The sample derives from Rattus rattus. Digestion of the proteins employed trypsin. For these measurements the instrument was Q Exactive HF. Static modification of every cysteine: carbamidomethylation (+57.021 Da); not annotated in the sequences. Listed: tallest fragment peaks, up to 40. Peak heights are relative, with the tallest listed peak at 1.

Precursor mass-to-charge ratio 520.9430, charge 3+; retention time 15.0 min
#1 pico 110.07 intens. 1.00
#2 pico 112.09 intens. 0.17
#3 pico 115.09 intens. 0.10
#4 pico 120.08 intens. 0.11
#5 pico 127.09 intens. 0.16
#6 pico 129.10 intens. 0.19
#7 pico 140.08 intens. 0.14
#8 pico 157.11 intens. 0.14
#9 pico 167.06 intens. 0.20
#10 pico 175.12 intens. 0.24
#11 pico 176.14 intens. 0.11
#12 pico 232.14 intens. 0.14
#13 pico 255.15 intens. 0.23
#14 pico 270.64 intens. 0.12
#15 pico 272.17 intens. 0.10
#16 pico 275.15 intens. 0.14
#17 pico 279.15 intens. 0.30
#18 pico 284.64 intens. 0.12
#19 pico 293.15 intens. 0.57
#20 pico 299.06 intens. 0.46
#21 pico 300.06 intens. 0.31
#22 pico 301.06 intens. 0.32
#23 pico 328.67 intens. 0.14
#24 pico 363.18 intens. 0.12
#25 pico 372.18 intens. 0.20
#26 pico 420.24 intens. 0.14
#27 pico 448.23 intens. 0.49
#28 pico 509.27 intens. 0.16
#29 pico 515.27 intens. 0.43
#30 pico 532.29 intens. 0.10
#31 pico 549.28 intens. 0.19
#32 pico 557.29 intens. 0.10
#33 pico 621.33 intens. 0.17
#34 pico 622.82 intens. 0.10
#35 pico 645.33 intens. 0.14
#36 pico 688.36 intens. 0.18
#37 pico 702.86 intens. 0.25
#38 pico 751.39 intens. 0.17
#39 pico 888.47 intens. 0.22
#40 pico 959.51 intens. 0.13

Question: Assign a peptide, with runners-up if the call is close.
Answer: RYGAHASLRYNPR (confidence 99%)

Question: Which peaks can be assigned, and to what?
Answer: {"immonium H": 110.07, "immonium R-NH3": 112.09, "y1-H2O": 157.11, "y1": 175.12, "y2-NH3": 255.15, "y2": 272.17, "b5-NH3++": 284.64, "b5++": 293.15, "b6++": 328.67, "b7-H2O++": 363.18, "b7++": 372.18, "a4": 420.24, "b4": 448.23, "parent-NH3+++": 515.27, "y4": 549.28, "y9++": 557.29, "y11++": 621.33, "b11++": 645.33, "y5-NH3": 688.36, "y12++": 702.86, "y7-NH3": 888.47, "y8-NH3": 959.51}

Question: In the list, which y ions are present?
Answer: y1, y2, y4, y9, y11 and y12.

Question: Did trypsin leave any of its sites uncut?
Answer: Missed sites: 2, after R1 and R9.

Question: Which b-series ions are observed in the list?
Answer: b4, b5, b6, b7 and b11.